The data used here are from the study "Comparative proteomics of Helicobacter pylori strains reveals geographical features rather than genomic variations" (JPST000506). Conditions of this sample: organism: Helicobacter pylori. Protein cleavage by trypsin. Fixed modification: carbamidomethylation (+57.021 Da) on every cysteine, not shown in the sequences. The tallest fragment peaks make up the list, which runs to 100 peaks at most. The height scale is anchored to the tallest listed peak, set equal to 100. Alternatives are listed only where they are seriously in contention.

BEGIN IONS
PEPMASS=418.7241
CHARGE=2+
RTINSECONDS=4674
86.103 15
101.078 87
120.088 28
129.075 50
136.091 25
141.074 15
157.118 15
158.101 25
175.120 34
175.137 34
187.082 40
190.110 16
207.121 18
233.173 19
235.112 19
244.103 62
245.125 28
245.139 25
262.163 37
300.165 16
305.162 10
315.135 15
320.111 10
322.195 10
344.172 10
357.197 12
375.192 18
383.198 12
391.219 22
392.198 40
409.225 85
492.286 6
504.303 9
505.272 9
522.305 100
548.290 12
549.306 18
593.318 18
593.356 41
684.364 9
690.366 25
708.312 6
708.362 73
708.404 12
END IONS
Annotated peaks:
175.12,y1
409.23,y3
522.31,y4
593.36,y5
708.36,y6
315.14,b4
245.13,y2-NH3
391.22,y3-H2O
392.20,y3-NH3
504.30,y4-H2O
505.27,y4-NH3
690.37,y6-H2O
Candidate peptides: {"GADALFSR": "50%", "GADAIFSR": "50%"}